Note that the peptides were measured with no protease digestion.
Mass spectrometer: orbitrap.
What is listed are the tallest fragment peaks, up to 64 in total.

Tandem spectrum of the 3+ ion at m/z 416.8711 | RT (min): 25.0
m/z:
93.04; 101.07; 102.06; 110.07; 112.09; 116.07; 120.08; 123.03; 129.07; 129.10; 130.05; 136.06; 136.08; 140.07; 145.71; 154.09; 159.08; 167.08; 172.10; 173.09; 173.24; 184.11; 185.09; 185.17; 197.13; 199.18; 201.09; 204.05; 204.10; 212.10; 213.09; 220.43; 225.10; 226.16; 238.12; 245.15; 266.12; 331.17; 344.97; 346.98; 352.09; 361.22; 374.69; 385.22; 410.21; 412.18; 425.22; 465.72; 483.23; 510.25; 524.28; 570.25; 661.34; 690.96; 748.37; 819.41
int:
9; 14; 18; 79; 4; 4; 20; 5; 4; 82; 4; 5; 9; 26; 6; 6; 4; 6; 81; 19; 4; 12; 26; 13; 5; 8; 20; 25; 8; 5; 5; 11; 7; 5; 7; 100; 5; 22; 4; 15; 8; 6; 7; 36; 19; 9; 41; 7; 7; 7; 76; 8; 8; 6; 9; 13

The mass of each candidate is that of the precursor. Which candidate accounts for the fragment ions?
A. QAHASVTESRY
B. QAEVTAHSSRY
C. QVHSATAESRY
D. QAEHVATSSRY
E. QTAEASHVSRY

QTAEASHVSRY (E).

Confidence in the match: 99%
Fragment ions:
110.07,imm(H)
524.28,y4
425.22,y3
331.17,y5(2+)
410.21,y7(2+)
102.06,imm(E)
101.07,a1
819.41,y7
412.18,b4-18
748.37,y6
136.08,imm(Y)
570.25,b6-18
661.34,y5
374.69,y6(2+)
510.25,y9(2+)
465.72,y8-18(2+)
483.23,b5-18
212.10,b2-18
213.09,b2-17
112.09,imm(R-17)